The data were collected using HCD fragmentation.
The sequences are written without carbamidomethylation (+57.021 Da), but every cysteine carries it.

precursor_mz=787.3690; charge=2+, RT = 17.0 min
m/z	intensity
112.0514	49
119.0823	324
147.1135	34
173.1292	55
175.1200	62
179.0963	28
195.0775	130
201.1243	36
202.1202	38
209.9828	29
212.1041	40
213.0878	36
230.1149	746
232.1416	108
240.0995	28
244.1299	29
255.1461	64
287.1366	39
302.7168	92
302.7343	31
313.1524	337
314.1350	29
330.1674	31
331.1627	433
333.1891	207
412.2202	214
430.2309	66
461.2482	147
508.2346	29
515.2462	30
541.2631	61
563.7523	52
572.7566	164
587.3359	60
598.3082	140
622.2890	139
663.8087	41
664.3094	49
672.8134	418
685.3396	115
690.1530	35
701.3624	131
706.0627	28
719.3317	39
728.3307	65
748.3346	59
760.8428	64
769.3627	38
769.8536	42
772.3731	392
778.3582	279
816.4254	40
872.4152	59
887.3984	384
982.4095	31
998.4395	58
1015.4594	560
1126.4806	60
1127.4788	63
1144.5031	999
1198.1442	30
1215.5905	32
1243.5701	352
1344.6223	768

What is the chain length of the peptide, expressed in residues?
Residues: 14.

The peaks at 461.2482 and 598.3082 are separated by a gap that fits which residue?
The distance between the peaks is 137.0600, which fits the residue mass of histidine (H), 137.0589.

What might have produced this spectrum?
TQTVEQDSSHQTGR
Match probability: 99%

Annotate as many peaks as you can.
175.1200 y1+, 232.1416 y2+, 333.1891 y3+, 461.2482 y4+, 598.3082 y5+, 685.3396 y6+, 772.3731 y7+, 887.3984 y8+, 1015.4594 y9+, 508.2346 y9++, 1144.5031 y10+, 572.7566 y10++, 1243.5701 y11+, 622.2890 y11++, 1344.6223 y12+, 672.8134 y12++, 230.1149 b2+, 331.1627 b3+, 430.2309 b4+, 998.4395 y9-NH3+, 1127.4788 y10-NH3+, 563.7523 y10-H2O++, 663.8087 y12-H2O++, 728.3307 y13-NH3++, 212.1041 b2-H2O+, 213.0878 b2-NH3+, 313.1524 b3-H2O+, 314.1350 b3-NH3+, 412.2202 b4-H2O+, 541.2631 b5-H2O+, 202.1202 a2+, 778.3582 precursor-H2O++, 173.1292 int TV-CO, 201.1243 int TV, 287.1366 int QTG, 330.1674 int TVE, 664.3094 y12-H2O++ isotope